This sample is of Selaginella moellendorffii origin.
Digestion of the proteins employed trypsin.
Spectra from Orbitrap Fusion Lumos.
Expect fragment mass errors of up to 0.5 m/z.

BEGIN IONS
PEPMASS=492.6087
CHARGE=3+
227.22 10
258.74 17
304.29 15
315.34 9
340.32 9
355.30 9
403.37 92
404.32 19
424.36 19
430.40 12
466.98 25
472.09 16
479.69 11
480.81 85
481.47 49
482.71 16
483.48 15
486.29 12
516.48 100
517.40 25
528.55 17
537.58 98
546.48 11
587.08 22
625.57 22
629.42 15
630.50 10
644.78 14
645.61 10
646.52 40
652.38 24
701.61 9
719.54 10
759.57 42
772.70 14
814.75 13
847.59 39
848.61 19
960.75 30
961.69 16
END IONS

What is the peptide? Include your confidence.
LLKDDDFLLVER
Probability: 99%
Next best: nothing close

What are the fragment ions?
516.48 = y4, 537.58 = b9²⁺, 403.37 = y3, 480.81 = b8²⁺, 759.57 = y6-NH3, 847.59 = b7, 960.75 = b8, 517.40 = y4 isotope, 625.57 = y10²⁺, 587.08 = b10²⁺, 404.32 = y3 isotope, 848.61 = b7 isotope, 424.36 = b7²⁺, 528.55 = b9-H2O²⁺, 258.74 = y4²⁺, 472.09 = b8-H2O²⁺, 961.69 = b8 isotope, 304.29 = y2, 629.42 = y5, 227.22 = b2, 315.34 = y5²⁺, 355.30 = b3

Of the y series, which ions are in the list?
y2, y3, y4, y5 and y10.

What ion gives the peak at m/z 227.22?
m/z 227.22, ion b2, the first 2 residues (LL), charge 1+.

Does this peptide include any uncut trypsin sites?
Cleavage was missed after K3, for a total of 1.

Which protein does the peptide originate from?
4-hydroxy-tetrahydrodipicolinate synthase (SELMODRAFT_117275, D8SHN4), residues 356 to 367; number of other genes with the same peptide: 1.